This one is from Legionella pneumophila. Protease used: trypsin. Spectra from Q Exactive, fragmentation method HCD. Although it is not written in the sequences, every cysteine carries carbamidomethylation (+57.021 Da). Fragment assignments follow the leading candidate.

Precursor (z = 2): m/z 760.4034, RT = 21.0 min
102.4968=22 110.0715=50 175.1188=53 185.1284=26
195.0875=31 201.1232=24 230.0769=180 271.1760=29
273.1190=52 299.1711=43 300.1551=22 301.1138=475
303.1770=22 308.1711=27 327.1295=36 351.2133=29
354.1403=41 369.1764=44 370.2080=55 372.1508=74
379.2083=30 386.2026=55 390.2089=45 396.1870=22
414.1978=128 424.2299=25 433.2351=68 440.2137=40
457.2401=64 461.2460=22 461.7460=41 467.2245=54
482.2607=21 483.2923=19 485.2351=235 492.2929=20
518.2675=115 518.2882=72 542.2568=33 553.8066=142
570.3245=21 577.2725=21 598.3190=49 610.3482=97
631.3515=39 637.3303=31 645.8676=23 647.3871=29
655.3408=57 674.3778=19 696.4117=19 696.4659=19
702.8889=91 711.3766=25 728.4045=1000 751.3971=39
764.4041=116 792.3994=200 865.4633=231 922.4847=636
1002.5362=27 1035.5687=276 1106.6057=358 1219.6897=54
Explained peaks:
110.07 imm H
175.12 y(1)+
185.13 int. AI
195.09 int. GH
230.08 b(3)+
273.12 a(4)+
299.17 int. GGAI
301.11 b(4)+
303.18 y(3)+
308.17 int. LGH
379.21 int. ALGH
386.20 a(5)+
390.21 y(4)+
396.19 b(5)-H2O+
414.20 b(5)+
424.23 y(9)-H2O++
433.24 y(9)++
457.24 a(6)+
461.25 y(5)+
461.75 y(10)++
467.22 b(6)-H2O+
485.24 b(6)+
518.27 y(6)+
518.29 y(11)++
553.81 y(12)++
570.32 a(7)+
598.32 b(7)+
610.35 y(13)++
631.35 y(7)+
637.33 b(8)-H2O+
645.87 y(14)++
655.34 b(8)+
674.38 y(15)++
702.89 y(16)++
711.38 y(8)-NH3+
728.40 y(8)+
751.40 precursor-H2O++
764.40 a(9)+
792.40 b(9)+
865.46 y(9)+
922.48 y(10)+
1002.54 b(11)+
1035.57 y(11)+
1106.61 y(12)+
1219.69 y(13)+
Peptide candidates: {"DGGAIALGHPIGASGAR": "99%"}
Modified residues: none
Chemical formula: C64H106N22O21
Calculated mass: 1518.7903 Da
Mass error: +1.3 ppm
Explained intensity: 90%
Bonds covered: 15 of 16
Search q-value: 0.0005
Measured neutral mass: 1518.792 Da
Stretches of unproven order: G15-A16